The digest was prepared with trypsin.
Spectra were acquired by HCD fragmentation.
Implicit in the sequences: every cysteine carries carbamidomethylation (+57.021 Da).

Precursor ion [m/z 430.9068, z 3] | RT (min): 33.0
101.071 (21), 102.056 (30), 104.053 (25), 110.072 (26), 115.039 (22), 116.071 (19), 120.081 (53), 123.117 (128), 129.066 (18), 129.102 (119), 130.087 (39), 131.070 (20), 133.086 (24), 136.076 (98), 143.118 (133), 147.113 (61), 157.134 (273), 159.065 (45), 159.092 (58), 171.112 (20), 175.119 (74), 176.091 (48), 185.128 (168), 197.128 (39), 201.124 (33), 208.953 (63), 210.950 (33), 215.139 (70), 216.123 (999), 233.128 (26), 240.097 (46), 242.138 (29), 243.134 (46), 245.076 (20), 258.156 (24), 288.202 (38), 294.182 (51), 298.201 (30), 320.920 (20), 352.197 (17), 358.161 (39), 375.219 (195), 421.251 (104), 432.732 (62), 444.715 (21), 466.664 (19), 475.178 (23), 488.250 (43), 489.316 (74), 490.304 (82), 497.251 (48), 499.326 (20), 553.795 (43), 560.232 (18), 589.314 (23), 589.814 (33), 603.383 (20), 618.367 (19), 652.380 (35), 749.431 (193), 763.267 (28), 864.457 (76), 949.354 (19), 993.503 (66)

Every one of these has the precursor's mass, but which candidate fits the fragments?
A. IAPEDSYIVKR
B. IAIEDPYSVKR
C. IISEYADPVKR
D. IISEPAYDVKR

Candidate B, IAIEDPYSVKR. Count of matched b and y ions: 4 for A, 12 for B, 3 for C and 2 for D.

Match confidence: 99%
Peak annotations:
imm E 102.056
imm Y 136.076
a2 157.134
y1 175.119
b2 185.128
internal IED 358.161
y6^2+ 375.219
y7^2+ 432.732
y8-H2O^2+ 488.250
y4 489.316
y8^2+ 497.251
y9^2+ 553.795
y10^2+ 589.314
y10^2+ M+1 589.814
y5 652.380
y6 749.431
y7 864.457
y8 993.503